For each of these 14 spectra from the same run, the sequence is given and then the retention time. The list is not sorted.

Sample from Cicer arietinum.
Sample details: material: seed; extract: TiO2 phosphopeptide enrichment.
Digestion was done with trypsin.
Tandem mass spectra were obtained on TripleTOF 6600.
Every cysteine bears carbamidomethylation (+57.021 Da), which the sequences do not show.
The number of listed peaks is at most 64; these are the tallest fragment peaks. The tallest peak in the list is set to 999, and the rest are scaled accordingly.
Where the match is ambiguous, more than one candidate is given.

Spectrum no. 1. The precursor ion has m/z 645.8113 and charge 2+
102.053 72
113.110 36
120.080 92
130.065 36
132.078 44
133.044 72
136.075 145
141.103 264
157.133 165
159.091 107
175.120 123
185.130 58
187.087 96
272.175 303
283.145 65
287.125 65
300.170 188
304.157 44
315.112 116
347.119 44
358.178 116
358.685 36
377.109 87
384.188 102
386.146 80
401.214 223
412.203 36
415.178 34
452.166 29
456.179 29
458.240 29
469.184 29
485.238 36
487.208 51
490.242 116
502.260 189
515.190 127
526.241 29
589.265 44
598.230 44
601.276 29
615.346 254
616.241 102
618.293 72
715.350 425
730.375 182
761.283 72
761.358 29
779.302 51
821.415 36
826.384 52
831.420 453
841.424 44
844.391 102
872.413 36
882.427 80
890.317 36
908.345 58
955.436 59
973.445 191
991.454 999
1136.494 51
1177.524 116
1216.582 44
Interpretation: IWCTDLTPER
Reliability: 99%
Fragment assignments: immonium E (102.05), immonium C(cam) (133.04), immonium W (159.09), y1 (175.12), a2 (272.18), b2 (300.17), y2 (304.16), internal WC (347.12), internal CTD (377.11), y3-NH3 (384.19), y3 (401.21), y4-NH3 (485.24), y4 (502.26), y9^2 (589.27), y5 (615.35), y6 (730.38), y7 (831.42), b7-H2O (872.41), y8-H2O (973.45), y8 (991.45), y9 (1177.52)
Retention time: 26.9 min

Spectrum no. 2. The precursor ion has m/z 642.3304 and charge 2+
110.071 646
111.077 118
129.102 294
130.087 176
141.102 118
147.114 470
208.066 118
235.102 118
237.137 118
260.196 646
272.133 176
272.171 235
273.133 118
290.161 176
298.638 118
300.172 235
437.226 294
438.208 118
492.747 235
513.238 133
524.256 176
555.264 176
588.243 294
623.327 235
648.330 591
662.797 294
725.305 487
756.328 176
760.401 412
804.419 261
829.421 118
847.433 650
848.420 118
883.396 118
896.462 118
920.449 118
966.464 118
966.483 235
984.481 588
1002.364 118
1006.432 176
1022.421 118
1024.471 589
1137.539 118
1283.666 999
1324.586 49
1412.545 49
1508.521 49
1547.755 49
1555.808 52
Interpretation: LWHSHAYEIK
Reliability: 99%
Fragment assignments: immonium H (110.07), y1-H2O (129.10), y1-NH3 (130.09), y1 (147.11), y2 (260.20), a2 (272.17), b2 (300.17), b3 (437.23), y8^2 (492.75), b4 (524.26), y6 (760.40), y7-H2O (829.42), y7 (847.43), y8-H2O (966.48), y8 (984.48), b8 (1024.47), b9 (1137.54)
Retention time: 19.7 min

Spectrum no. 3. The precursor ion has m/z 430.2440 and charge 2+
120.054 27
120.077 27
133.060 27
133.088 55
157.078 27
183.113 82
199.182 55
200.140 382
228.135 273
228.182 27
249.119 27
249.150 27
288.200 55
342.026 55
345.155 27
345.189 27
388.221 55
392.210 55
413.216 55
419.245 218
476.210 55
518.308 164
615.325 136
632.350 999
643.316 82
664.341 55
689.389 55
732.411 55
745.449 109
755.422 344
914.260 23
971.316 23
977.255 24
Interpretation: NLNVMLR
Reliability: 99%
Fragment assignments: a2 (200.14), b2 (228.14), y2 (288.20), y3 (419.25), y4 (518.31), y5-NH3 (615.33), y5 (632.35), y6 (745.45)
Retention time: 25.4 min

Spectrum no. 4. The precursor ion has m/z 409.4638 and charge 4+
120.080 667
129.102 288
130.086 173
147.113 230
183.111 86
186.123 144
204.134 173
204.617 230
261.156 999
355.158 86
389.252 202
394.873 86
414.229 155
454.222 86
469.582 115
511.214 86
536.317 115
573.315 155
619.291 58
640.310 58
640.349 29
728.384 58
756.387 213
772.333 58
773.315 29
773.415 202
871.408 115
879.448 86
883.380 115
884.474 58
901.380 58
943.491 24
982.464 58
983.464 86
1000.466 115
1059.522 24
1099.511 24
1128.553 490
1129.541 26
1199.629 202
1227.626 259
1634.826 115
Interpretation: KVEGENVKDEVFGGK
Reliability: 99%
Fragment assignments: immonium F (120.08), y1-H2O (129.10), y1-NH3 (130.09), y1 (147.11), y2-H2O (186.12), y2 (204.13), y4^2 (204.62), y3 (261.16), b4 (414.23), b7 (756.39), y8 (879.45), b8 (884.47), b10 (1128.55), a11 (1199.63), b11 (1227.63)
Retention time: 20.8 min

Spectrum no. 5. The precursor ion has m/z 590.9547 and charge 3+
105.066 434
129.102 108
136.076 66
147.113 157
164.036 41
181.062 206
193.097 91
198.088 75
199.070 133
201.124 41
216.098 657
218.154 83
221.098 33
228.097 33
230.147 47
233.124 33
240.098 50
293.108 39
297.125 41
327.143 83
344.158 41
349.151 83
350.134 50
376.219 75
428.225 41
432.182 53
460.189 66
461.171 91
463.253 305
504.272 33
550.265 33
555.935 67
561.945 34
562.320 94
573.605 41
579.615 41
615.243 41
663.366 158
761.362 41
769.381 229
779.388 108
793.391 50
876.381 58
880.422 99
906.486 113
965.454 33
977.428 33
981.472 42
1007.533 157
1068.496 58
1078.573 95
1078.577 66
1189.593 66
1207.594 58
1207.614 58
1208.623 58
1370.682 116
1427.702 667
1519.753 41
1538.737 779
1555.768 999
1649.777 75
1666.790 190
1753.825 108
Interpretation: SQQGYEATKDTVSSAAK
Reliability: 99%
Fragment assignments: y1-H2O (129.10), immonium Y (136.08), y1 (147.11), b2-H2O (198.09), b2-NH3 (199.07), y2-NH3 (201.12), b2 (216.10), b3 (344.16), internal QGY (349.15), internal GYE (350.13), y4 (376.22), y5 (463.25), y10^2 (504.27), y16^3 (561.95), y6 (562.32), y7 (663.37), y8-NH3 (761.36), y15-H2O^2 (769.38), y9 (906.49), y10 (1007.53), y11 (1078.57), y12-H2O (1189.59), y12 (1207.61), y12+i (1208.62), y13 (1370.68), y14 (1427.70), y15-NH3 (1538.74), y15 (1555.77), y16-NH3 (1666.79)
Probably co-isolated: ISTSTNCASIK [z=2] - y7 (793.39), y8 (880.42), y9 (981.47), y10 (1068.50)
Retention time: 17.4 min

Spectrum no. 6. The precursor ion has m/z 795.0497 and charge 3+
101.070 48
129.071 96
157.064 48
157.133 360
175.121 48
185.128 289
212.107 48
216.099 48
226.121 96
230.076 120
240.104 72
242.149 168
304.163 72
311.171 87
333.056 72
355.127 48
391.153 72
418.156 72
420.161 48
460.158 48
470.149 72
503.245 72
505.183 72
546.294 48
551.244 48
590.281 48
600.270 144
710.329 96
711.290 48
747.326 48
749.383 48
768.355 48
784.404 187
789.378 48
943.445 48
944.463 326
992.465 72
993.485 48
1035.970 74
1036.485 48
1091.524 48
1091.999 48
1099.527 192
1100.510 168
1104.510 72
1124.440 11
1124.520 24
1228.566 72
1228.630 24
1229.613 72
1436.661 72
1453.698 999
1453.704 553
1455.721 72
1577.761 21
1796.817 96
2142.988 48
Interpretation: AIGASSTDNIPQESIDHTLEER
Reliability: 99%
Fragment assignments: immonium Q (101.07), a2 (157.13), y1 (175.12), b2 (185.13), internal GAS (216.10), internal DN (230.08), b3 (242.15), y2 (304.16), internal STDN (418.16), y4 (546.29), y6 (784.40), precursor-NH3^3 (789.38), y17^2 (992.47), y18^2 (1035.97), y9 (1099.53), y10 (1228.57), y12-NH3 (1436.66), y12 (1453.70)
Retention time: 26.8 min

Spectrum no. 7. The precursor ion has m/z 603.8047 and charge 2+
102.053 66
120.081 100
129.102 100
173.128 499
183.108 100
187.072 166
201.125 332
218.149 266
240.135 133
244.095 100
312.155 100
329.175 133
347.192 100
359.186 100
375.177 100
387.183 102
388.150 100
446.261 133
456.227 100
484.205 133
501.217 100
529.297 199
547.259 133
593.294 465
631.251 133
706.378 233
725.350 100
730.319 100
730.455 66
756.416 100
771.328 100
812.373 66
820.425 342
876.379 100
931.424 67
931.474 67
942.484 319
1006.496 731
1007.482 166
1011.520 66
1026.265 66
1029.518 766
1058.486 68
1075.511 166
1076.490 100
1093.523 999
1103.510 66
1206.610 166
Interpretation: ISGENLM(+15.99)VEAK
Reliability: 99%
Fragment assignments: y1-H2O (129.10), a2 (173.13), internal GE (187.07), b2 (201.13), y2 (218.15), b3-H2O (240.14), y3 (347.19), b4 (387.18), y4 (446.26), b5-NH3 (484.21), y5-CH4SO (529.30), y10^2 (547.26), y5 (593.29), y6 (706.38), y7 (820.43), y8-H2O (931.47), y9-CH4SO (942.48), y9 (1006.50), y10-CH4SO (1029.52), y10-H2O (1075.51), y10-NH3 (1076.49), y10 (1093.52)
Retention time: 21.0 min

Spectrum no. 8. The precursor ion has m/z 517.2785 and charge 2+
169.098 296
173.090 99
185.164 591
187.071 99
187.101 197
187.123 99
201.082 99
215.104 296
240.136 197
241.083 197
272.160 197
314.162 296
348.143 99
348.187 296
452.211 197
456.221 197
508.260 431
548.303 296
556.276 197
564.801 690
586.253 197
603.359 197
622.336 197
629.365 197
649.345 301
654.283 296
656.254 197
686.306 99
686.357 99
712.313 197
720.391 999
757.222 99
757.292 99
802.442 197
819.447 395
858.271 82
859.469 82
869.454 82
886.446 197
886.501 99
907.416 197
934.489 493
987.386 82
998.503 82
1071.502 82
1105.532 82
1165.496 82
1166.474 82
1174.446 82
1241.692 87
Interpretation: VDVATTVNSK
Reliability: 99%
Fragment assignments: b2 (215.10), internal VAT (272.16), y3 (348.19), y5 (548.30), y6 (649.35), y7 (720.39), y8-NH3 (802.44), y8 (819.45), y9 (934.49)
Retention time: 17.8 min

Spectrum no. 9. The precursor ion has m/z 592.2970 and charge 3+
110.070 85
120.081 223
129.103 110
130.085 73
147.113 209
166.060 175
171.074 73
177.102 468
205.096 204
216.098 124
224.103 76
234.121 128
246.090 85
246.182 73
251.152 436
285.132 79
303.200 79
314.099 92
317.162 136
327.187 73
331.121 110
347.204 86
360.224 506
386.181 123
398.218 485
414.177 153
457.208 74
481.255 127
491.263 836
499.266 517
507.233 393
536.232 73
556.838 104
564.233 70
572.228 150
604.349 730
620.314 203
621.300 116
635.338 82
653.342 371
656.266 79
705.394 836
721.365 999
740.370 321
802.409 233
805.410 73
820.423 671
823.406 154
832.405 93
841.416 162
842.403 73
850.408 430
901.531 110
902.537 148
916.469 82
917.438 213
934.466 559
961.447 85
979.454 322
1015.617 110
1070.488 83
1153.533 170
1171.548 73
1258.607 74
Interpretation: IHFTPGSTNDTIMGGVK
Reliability: 99%
Fragment assignments: immonium H (110.07), immonium F (120.08), y1-H2O (129.10), y1-NH3 (130.09), y1 (147.11), internal TN (216.10), internal MGG (246.09), y2 (246.18), b2 (251.15), internal HF (285.13), y3 (303.20), y4 (360.22), internal HFT (386.18), b3 (398.22), b4-H2O (481.26), y5 (491.26), b4 (499.27), internal PGSTND (572.23), y6 (604.35), b6-H2O (635.34), b6 (653.34), y7 (705.39), b7 (740.37), y8-H2O (802.41), y8 (820.42), b8-H2O (823.41), b8 (841.42), y9-H2O (916.47), y9-NH3 (917.44), y9 (934.47), b10 (1070.49), b11-H2O (1153.53), b11 (1171.55), y13-H2O (1258.61)
Retention time: 25.9 min

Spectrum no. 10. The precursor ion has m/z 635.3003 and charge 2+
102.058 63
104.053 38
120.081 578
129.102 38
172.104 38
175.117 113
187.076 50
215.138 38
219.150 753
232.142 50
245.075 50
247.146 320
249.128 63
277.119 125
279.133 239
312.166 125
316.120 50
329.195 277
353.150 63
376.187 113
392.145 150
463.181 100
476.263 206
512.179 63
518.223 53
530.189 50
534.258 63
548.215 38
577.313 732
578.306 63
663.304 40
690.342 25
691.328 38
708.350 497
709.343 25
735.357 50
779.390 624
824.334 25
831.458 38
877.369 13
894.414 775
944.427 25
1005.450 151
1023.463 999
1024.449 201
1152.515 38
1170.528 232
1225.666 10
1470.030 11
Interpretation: VFEDAMTFPGR
Reliability: 99%
Fragment assignments: immonium M (104.05), immonium F (120.08), y1 (175.12), a2 (219.15), y2 (232.14), b2 (247.15), internal FE (277.12), y3-NH3 (312.17), y3 (329.20), b3 (376.19), internal FED (392.15), internal FEDA (463.18), y4 (476.26), y5 (577.31), y6-H2O (690.34), y6-NH3 (691.33), y6 (708.35), y7 (779.39), y8 (894.41), y9-H2O (1005.45), y9 (1023.46), y10-H2O (1152.52), y10 (1170.53)
Retention time: 29.1 min

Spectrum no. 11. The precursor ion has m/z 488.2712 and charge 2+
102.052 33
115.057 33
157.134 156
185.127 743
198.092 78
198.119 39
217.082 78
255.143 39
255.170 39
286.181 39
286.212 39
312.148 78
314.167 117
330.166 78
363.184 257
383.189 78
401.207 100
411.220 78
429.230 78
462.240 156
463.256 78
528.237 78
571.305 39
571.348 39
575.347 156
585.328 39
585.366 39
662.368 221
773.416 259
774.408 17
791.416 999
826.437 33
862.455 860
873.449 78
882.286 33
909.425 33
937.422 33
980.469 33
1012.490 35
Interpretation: LAESIVSEK
Reliability: 99%
Fragment assignments: a2 (157.13), b2 (185.13), internal ES (217.08), a3 (286.18), b3 (314.17), internal ESI (330.17), y3 (363.18), b4-H2O (383.19), b4 (401.21), y5 (575.35), y6 (662.37), y7-H2O (773.42), y7 (791.42), y8 (862.46)
Retention time: 20.3 min

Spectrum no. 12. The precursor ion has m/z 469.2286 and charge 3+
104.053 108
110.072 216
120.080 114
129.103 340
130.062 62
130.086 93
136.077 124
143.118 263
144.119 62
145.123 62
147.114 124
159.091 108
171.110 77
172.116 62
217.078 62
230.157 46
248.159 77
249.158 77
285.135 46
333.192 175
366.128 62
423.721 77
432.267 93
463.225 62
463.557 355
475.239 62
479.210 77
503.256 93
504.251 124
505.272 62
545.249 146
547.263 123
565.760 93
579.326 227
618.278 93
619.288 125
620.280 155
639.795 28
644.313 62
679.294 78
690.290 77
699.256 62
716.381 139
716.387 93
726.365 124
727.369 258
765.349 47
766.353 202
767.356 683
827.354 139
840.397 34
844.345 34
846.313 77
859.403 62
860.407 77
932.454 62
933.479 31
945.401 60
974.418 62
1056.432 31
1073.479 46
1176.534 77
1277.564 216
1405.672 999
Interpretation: KTDESEHFVWK
Reliability: 99%
Fragment assignments: immonium H (110.07), immonium F (120.08), y1-H2O (129.10), y1-NH3 (130.09), y1 (147.11), immonium W (159.09), y2 (333.19), y3 (432.27), precursor-H2O^3 (463.23), precursor-NH3^3 (463.56), b8-NH3^2 (479.21), y4 (579.33), b6 (690.29), y5 (716.39), b7 (827.35), y7 (932.45), b8 (974.42), b9 (1073.48), y9 (1176.53), y10 (1277.56), precursor (1405.67)
Retention time: 21.1 min

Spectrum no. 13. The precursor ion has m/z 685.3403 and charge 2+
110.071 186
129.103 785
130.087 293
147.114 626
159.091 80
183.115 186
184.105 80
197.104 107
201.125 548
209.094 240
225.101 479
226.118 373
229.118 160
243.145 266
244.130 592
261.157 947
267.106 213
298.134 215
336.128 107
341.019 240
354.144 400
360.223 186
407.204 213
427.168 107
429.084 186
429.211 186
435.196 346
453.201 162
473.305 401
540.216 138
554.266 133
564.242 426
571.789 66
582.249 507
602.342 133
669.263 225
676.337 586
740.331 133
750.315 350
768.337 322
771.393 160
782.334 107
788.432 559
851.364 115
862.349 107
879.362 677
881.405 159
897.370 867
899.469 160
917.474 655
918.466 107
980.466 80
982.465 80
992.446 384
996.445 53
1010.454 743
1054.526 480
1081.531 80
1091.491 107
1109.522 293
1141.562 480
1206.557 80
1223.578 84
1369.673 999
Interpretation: EVSHEWELVNK
Reliability: 99%
Fragment assignments: immonium H (110.07), y1-H2O (129.10), y1-NH3 (130.09), y1 (147.11), immonium W (159.09), a2 (201.13), b2 (229.12), y2-H2O (243.15), y2-NH3 (244.13), y2 (261.16), internal HE (267.11), b3-H2O (298.13), y3 (360.22), internal WEL (429.21), b4-H2O (435.20), b4 (453.20), y4 (473.31), internal SHEW (540.22), b5-H2O (564.24), b5 (582.25), y5 (602.34), precursor-H2O^2 (676.34), a6 (740.33), b6-H2O (750.32), b6 (768.34), y6-NH3 (771.39), y6 (788.43), b7-H2O (879.36), b7 (897.37), y7-H2O (899.47), y7 (917.47), a8 (982.47), b8-H2O (992.45), b8 (1010.45), y8 (1054.53), a9 (1081.53), b9 (1109.52), y9 (1141.56), b10-NH3 (1206.56), b10 (1223.58), precursor (1369.67)
Retention time: 23.4 min

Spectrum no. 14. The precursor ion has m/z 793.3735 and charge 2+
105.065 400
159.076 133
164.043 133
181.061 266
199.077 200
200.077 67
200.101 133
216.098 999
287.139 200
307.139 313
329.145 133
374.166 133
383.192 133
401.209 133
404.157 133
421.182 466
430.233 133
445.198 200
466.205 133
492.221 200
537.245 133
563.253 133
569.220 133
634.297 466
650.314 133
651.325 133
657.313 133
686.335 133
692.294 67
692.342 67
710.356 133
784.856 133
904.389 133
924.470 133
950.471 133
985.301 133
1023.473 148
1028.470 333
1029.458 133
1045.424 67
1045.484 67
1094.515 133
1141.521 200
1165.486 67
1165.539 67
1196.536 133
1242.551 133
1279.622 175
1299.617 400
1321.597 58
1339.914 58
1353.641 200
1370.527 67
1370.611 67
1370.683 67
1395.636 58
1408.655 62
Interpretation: SQASALEQHAAANCK
Reliability: 99%
Fragment assignments: internal AS (159.08), internal QA (200.10), b2 (216.10), b3 (287.14), y2 (307.14), b4 (374.17), y3-NH3 (404.16), y3 (421.18), b5 (445.20), internal EQHA (466.21), y4 (492.22), y5 (563.25), y6 (634.30), y12^2 (650.31), precursor-NH3^2 (784.86), b10 (1023.47), y9 (1028.47), b11 (1094.52), y10 (1141.52), b12 (1165.54), b13 (1279.62), y12 (1299.62), y13-NH3 (1353.64)
Retention time: 17.0 min